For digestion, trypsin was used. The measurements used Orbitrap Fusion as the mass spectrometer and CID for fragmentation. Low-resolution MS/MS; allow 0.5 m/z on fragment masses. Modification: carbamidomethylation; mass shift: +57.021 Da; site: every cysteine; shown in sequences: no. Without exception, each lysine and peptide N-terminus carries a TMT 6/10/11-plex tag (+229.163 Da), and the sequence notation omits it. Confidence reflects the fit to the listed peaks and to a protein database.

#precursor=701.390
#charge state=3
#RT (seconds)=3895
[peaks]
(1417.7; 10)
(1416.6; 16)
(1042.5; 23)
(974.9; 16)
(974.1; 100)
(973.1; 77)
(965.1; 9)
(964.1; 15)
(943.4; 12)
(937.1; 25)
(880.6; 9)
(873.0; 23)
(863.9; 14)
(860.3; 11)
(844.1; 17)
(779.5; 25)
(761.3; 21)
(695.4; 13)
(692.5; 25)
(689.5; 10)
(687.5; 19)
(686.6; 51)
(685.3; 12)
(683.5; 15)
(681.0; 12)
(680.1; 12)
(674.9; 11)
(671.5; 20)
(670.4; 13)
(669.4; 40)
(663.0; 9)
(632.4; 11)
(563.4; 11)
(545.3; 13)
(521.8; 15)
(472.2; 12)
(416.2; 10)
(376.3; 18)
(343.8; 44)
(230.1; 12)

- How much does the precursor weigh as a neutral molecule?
  Result 2101.148 Da; calc: (m/z − 1.00728) × 3.

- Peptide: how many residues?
  Residue count: 16.

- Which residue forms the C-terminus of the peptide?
  Lysine, written K.

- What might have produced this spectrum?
  GEESEVTVGGLEPGRK
Reliability: 0.99

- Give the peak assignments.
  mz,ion
376.3,y1+
686.6,y4+
343.8,y4++
1042.5,y8+
671.5,y11++
779.5,y13++
844.1,y14++
416.2,b2+
545.3,b3+
632.4,b4+
761.3,b5+
860.3,b6+
1416.6,b12+
863.9,b15++
669.4,y4-NH3+
943.4,b7-H2O+
521.8,y8++ or b8-H2O++
695.4,precursor-H2O+++
670.4,y4-NH3+ M+1
687.5,y4+ M+1
1417.7,b12+ M+1

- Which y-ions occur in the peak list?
  y1, y4, y8, y11, y13 and y14.

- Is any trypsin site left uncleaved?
  Yes, 1: after R15.